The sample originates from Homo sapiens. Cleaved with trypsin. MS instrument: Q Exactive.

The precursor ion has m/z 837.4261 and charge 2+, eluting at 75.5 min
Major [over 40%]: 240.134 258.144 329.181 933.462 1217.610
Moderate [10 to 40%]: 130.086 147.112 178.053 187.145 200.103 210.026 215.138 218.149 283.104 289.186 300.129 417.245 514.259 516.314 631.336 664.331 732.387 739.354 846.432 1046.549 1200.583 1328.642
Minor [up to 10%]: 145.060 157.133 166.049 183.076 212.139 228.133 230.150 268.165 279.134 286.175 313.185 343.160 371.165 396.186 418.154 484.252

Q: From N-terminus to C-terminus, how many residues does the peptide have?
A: 16 residues in total.

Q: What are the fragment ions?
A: 147.11: y1 +K; 218.15: y2 +A; 289.19: y3 +A; 417.25: y4 +Q; 516.31: y5 +V; 631.34: y6 +D; 732.39: y7 +T; 846.43: y8 +N; 933.46: y9 +S; 1046.55: y10 +L; 1217.61: y12 +GN; 145.06: b1 +[Carbamyl]-T; 258.14: b2 +I; 329.18: b3 +A; 514.26: b5 +QG; 130.09: y1-NH3; 1200.58: y12-NH3; 1328.64: y13-NH3; 664.33: y13-H2O(2+); 240.13: b2-H2O; 230.15: a2; 200.10: internal-AQ; 228.13: internal-NL; 300.13: internal-QGN; 313.19: internal-IAQ; 343.16: internal-DVQ; 371.17: internal-AQGN; 418.15: internal-SNTD

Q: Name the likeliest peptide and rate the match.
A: [Carbamyl]-TIAQGNLSNTDVQAAK [0.90]

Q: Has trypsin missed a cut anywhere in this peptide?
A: No missed cleavages.

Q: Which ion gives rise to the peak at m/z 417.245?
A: You are looking at y4 at m/z 417.245, which corresponds to the last 4 residues (QAAK), charge 1+.

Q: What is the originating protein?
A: Cytochrome b-c1 complex subunit 2, mitochondrial (UQCRC2, P22695), residues 360 to 375.

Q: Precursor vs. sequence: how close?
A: The expected m/z is 837.4263, making the error -0.2 ppm.